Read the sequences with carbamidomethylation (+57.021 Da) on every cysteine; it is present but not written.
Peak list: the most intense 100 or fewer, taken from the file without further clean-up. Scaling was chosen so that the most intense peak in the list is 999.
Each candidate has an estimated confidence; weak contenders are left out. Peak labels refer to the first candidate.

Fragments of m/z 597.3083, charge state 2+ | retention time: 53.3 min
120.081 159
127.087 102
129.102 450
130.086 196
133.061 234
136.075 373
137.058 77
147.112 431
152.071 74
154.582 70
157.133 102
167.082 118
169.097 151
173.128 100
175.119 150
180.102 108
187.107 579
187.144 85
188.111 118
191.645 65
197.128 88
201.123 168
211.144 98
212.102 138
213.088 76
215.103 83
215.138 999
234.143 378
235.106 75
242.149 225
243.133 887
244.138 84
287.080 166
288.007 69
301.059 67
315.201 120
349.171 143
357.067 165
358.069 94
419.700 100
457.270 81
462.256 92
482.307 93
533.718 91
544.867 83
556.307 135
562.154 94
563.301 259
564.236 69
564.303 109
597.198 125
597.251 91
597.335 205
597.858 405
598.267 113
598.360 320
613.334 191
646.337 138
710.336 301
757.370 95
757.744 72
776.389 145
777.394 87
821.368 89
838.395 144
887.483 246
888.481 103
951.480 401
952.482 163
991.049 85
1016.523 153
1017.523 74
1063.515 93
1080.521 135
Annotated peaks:
- 129.102: y1-H2O
- 130.086: y1-NH3
- 147.112: y1
- 215.138: a2
- 234.143: y2
- 242.149: internal-LQ
- 243.133: b2
- 244.138: b2 iso1
- 349.171: y3
- 419.700: y7(2+)
- 462.256: y4
- 563.301: y5
- 564.303: y5 iso1
- 646.337: y6-CH4SO
- 710.336: y6
- 821.368: y7-NH3
- 838.395: y7
- 887.483: y8-CH4SO
- 888.481: y8-CH4SO iso1
- 951.480: y8
- 952.482: y8 iso1
- 1016.523: y9-CH4SO
- 1017.523: y9-CH4SO iso1
- 1080.521: y9
Leading candidate: IELQM(ox)TLDSK 0.99
Chemical formula: C50H88N12O19S
Theoretical neutral mass: 1192.6009 Da
Mass error: +0.9 ppm
Intensity explained: 48%
Backbone bonds with an ion: 9 of 9
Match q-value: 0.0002
Observed mass: 1192.602 Da
Order taken from the database: none

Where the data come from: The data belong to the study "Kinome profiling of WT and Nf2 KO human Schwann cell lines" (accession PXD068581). Sample: Homo sapiens. Sample details: strain: hTERT ipn02.3 2lambda Schwann cell line; material: cultured Schwann cells; genotype: NF2 knockout; clone: NF2 knockout clone 3; medium: DMEM with 10% fetal bovine serum; extract: multiplexed kinase inhibitor bead (MIB) enrichment. Protease: trypsin. Instrument: Q Exactive HF, HCD.